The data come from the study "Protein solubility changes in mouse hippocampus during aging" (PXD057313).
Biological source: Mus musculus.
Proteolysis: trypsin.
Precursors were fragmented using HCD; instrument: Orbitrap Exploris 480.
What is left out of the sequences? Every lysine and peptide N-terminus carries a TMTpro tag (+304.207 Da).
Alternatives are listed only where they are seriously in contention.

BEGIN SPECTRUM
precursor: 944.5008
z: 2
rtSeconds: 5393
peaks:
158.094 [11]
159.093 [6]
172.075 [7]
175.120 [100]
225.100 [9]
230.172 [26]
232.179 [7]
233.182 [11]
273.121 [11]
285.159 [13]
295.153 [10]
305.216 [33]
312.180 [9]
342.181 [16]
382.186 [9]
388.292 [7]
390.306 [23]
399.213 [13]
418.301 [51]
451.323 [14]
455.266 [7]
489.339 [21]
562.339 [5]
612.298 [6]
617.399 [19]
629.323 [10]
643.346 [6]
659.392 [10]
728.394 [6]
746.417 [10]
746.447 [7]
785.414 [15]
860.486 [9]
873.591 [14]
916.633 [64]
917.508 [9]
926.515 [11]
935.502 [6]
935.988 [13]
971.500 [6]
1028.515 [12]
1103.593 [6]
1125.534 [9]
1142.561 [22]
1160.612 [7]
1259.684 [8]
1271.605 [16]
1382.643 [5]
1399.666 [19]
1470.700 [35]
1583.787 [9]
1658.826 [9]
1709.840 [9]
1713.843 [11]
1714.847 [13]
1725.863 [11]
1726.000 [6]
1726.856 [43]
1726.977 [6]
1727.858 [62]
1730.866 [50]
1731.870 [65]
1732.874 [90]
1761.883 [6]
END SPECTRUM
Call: LAQENGWGVMVSHR
Probability correct: 0.99
Precursor error: +6.6 ppm
Explained intensity: 47%
Bond coverage: 12 of 13
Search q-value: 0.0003
Residues the ladder does not order: M10-V11
Ions assigned:
175.120	y1
418.301	b1
1470.700	y13
305.216	cleaved tag
390.306	a1
1142.561	y10
489.339	b2
617.399	b3
1399.666	y12
1271.605	y11
785.414	y7
935.988	p-NH3²⁺
399.213	y3
1028.515	y9
158.094	y1-NH3
629.323	y5
295.153	y2-NH3
1125.534	y10-NH3
225.100	int SH
312.180	y2
382.186	y3-NH3
860.486	b5
917.508	b6
1259.684	b9
746.447	b4
1160.612	b8
172.075	int NG
612.298	y5-NH3
935.502	p-H2O²⁺
159.093	imm(W)
1103.593	b7
971.500	y8
728.394	y6
1382.643	y12-NH3